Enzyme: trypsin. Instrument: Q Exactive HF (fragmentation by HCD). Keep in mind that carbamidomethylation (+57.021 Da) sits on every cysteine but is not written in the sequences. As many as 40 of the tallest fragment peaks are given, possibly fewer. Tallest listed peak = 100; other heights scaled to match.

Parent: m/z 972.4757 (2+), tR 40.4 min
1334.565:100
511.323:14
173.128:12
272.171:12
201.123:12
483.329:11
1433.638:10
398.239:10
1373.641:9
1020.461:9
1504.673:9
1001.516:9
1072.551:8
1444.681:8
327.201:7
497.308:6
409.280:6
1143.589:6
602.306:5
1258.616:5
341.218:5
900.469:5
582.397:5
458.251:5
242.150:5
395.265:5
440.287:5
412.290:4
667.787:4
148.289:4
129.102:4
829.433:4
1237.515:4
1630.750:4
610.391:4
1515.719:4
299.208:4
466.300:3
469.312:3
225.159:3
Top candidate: GVLGLAVPGCPETYEEPR, 90%
Elemental formula: C85H134N22O28S
Share of listed intensity explained: 61%
Bonds covered: 7 of 17
Neutral mass: 1942.937 Da
Residues the ladder does not order: G1-G4, G9-C10, P11-E16, P17-R18
What each peak is: 129.102 is a2 | 242.150 is internal GLA | 272.171 is y2 | 299.208 is a4 | 327.201 is b4 | 341.218 is internal GLAV | 412.290 is a5 | 440.287 is b5 | 483.329 is a6 | 511.323 is b6 | 582.397 is a7 | 610.391 is b7 | 667.787 is y11 2+ | 1020.461 is y8 | 1237.515 is y10 | 1334.565 is y11 | 1433.638 is y12 | 1504.673 is y13